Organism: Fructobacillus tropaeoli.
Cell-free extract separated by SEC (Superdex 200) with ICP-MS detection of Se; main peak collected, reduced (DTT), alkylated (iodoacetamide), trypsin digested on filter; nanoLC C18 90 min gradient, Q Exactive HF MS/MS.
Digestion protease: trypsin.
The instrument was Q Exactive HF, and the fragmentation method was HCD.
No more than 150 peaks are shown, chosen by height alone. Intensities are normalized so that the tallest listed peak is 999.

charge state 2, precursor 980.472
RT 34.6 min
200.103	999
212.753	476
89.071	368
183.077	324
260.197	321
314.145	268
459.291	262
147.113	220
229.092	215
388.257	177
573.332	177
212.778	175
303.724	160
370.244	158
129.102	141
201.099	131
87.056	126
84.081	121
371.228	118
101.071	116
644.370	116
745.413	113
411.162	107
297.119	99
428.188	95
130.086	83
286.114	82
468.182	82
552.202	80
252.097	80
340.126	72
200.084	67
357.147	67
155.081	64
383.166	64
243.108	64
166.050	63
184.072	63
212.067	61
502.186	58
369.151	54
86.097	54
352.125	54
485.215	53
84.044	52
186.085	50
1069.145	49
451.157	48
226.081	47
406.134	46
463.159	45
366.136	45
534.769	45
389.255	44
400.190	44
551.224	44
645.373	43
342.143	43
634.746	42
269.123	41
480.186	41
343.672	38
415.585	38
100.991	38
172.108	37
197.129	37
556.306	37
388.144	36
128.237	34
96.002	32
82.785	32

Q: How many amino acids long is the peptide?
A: 19 amino acid residues.

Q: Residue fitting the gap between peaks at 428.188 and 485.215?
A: A residue mass of 57.021, that of glycine (G), matches the observed gap of 57.027.

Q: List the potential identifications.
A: AQNNGTDTLNADTANAQLK
Posterior probability: 99%
Could also be: none found

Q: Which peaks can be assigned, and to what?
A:
84.044	immonium Q-17
84.081	immonium K-17
86.097	immonium L/I
87.056	immonium N
101.071	immonium Q
129.102	y(1)-18
130.086	y(1)-17
147.113	y(1)
172.108	a(2)
183.077	b(2)-17
186.085	internal NA
200.103	b(2)
201.099	internal NN-28
229.092	internal NN
243.108	internal QN
260.197	y(2)
286.114	internal NNG
297.119	b(3)-17
314.145	b(3)
370.244	y(3)-18
371.228	y(3)-17
388.144	internal NGTD
388.257	y(3)
400.190	a(4)
411.162	b(4)-17
428.188	b(4)
459.291	y(4)
468.182	b(5)-17
485.215	b(5)
556.306	y(5)-17
573.332	y(5)
644.370	y(6)
645.373	y(6) isotope
745.413	y(7)

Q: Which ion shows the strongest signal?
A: m/z: 200.103 | Ion: b(2) | Description: the first 2 residues (AQ), charge 1+

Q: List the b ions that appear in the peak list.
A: b2, b3, b4 and b5.

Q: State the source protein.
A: Exopolysaccharide export protein/domain GumC/Wzc1 (GumC) (R53137_KAKDMLNK_00104, A0ABN9YNG7), residues 3849 to 3867.